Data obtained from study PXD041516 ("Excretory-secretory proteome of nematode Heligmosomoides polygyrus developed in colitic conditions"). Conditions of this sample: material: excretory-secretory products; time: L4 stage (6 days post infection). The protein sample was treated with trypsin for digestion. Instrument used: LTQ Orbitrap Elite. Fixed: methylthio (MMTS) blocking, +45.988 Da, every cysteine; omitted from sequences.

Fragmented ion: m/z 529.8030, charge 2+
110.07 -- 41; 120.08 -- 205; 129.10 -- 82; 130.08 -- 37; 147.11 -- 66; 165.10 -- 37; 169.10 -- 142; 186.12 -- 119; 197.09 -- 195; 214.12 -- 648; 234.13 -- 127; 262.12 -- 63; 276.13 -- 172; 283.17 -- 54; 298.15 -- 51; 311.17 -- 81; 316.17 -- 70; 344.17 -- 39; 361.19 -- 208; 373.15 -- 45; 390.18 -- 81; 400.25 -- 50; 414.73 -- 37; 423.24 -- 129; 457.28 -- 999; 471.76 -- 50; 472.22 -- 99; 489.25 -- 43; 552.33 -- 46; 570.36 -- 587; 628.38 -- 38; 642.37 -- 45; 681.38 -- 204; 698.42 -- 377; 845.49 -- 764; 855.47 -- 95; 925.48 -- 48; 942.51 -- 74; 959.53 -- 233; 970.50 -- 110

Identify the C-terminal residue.
Lysine, K.

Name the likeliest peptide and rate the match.
VNFQLPGGVK
Confidence: almost certain, 99%

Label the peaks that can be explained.
120.08 [imm. F]; 147.11 [y1]; 186.12 [a2]; 197.09 [b2-NH3]; 214.12 [b2]; 234.13 [int NF-CO]; 262.12 [int NF]; 276.13 [int FQ]; 311.17 [int PGGV]; 361.19 [b3]; 414.73 [y8-NH3 2+]; 423.24 [y8 2+]; 457.28 [y5]; 471.76 [y9-NH3 2+]; 472.22 [b4-NH3]; 489.25 [b4]; 570.36 [y6]; 681.38 [b6-H2O]; 698.42 [y7]; 845.49 [y8]; 942.51 [y9-NH3]; 959.53 [y9]